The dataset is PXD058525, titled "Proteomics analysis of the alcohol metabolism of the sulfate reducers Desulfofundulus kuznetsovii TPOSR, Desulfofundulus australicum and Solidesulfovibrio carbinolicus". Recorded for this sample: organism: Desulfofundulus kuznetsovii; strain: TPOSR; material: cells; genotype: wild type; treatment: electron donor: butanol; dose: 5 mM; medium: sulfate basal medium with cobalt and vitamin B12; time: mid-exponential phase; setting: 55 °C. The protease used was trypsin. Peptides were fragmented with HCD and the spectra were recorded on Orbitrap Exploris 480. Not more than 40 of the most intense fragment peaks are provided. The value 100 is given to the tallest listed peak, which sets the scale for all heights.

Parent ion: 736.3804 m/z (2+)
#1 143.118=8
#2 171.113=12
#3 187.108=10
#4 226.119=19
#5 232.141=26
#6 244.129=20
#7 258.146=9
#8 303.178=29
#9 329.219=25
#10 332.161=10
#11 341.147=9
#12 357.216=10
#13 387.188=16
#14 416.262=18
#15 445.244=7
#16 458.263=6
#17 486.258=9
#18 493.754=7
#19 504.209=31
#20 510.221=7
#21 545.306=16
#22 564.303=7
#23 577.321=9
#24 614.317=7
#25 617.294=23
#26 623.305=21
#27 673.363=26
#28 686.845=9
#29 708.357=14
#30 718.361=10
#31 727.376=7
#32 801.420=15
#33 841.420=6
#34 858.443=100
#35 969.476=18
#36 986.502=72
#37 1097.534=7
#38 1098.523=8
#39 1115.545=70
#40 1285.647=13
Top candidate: VSGLEQGQQELAGR
Match confidence: 99%
Modifications: none
Elemental formula: C60H102N20O23
Share of listed intensity explained: 80%
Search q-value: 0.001
Protein match: Uncharacterized protein (SAMN02745218_00964, A0A1M4X2Z2)
Stretches of unproven order: G13-R14
Fragment ions:
m/z 858.443: y_8
m/z 986.502: y_9
m/z 1115.545: y_10
m/z 303.178: y_3
m/z 232.141: y_2
m/z 673.363: y_6
m/z 329.219: a_4
m/z 244.129: b_3
m/z 226.119: b_3-H2O
m/z 969.476: y_9-NH3
m/z 416.262: y_4
m/z 387.188: int(SGLE)
m/z 545.306: y_5
m/z 801.420: y_7
m/z 1285.647: y_12
m/z 171.113: int(GL)
m/z 357.216: b_4
m/z 187.108: b_2
m/z 258.146: int(SGL)
m/z 486.258: b_5
m/z 686.845: y_13++
m/z 1098.523: y_10-NH3
m/z 143.118: int(GL-CO)
m/z 493.754: y_9++
m/z 1097.534: y_10-H2O
m/z 614.317: b_6
m/z 727.376: p-H2O++
m/z 841.420: y_8-NH3
m/z 458.263: a_5